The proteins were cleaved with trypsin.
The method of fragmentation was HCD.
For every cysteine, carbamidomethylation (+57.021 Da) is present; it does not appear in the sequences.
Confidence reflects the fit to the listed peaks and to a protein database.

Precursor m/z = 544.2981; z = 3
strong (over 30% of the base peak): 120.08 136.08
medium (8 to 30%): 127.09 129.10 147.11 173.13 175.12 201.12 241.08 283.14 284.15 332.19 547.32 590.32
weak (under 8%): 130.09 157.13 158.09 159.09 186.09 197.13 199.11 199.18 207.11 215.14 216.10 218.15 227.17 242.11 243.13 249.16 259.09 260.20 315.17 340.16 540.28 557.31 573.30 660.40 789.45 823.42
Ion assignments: y1 +K 147.11, y2 +A 218.15, y3 +N 332.19, y5 +SK 547.32, y6 +L 660.40, y7 +E 789.45, y1-H2O 129.10, y1-NH3 130.09, y2-NH3 201.12, y3-NH3 315.17
Proposed sequence: VSREQIEELSKNAK [probable, 90%]
Chemical formula: C68H119N21O25; Calculated mass: 1629.8686 Da; Matched intensity: 21%; Cleavages seen: 6 of 13; Neutral mass: 1629.872 Da